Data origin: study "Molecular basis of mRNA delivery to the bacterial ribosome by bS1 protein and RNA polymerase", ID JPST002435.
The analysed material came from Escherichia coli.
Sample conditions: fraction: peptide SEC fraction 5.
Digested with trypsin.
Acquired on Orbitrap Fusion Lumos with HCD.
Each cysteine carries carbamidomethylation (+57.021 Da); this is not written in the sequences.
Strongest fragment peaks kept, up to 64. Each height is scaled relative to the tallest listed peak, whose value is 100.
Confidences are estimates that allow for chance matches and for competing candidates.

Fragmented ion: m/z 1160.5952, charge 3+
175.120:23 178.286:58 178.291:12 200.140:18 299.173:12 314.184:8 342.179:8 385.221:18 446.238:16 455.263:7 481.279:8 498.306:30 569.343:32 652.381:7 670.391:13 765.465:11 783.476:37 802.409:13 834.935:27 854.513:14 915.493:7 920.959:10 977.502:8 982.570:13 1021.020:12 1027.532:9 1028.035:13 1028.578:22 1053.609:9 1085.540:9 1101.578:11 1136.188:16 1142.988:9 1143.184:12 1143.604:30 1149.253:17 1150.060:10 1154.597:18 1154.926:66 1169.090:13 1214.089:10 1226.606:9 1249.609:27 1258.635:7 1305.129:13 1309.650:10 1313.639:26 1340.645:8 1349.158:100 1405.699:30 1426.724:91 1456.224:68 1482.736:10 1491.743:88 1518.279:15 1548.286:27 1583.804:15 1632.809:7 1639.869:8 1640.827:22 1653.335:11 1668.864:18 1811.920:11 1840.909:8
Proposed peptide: AKNALATIAQAQEESLGDNKPADDLLNLEGVDR - confident, 99%
Modifications: none | Theoretical neutral mass: 3478.7540 Da | Precursor error: +2.8 ppm | Order taken from the database: A1-K2, G17-D18, N19-K20, P21-A22, N27-E29, G30-D32
Fragment annotation: {"175.120": "y(1)", "200.140": "b(2)", "299.173": "int NAL", "314.184": "b(3)", "385.221": "b(4)", "446.238": "y(4)", "481.279": "b(5)-NH3", "498.306": "b(5)", "569.343": "b(6)", "652.381": "b(7)-H2O", "670.391": "b(7)", "765.465": "b(8)-H2O", "783.476": "b(8)", "802.409": "y(7)", "834.935": "y(15)^2", "854.513": "b(9)", "915.493": "y(8)", "920.959": "y(17)^2", "977.502": "y(18)^2", "982.570": "b(10)", "1021.020": "y(19)^2", "1027.532": "b(20)^2", "1028.035": "b(20)^2+i", "1028.578": "y(9)", "1053.609": "b(11)", "1085.540": "y(20)^2", "1143.604": "y(10)", "1150.060": "y(21)^2", "1154.597": "p-H2O^3", "1154.926": "p-NH3^3", "1169.090": "b(23)^2", "1214.089": "y(22)^2", "1226.606": "b(24)^2", "1249.609": "y(23)^2", "1258.635": "y(11)", "1305.129": "y(24)-NH3^2", "1313.639": "y(24)^2", "1340.645": "y(25)-NH3^2", "1349.158": "y(25)^2", "1405.699": "y(26)^2", "1426.724": "y(13)", "1456.224": "y(27)^2", "1482.736": "y(28)-H2O^2", "1491.743": "y(28)^2", "1548.286": "y(29)^2", "1583.804": "y(30)^2", "1639.869": "b(16)", "1640.827": "y(31)^2", "1653.335": "b(32)^2", "1668.864": "y(15)", "1811.920": "b(18)", "1840.909": "y(17)"}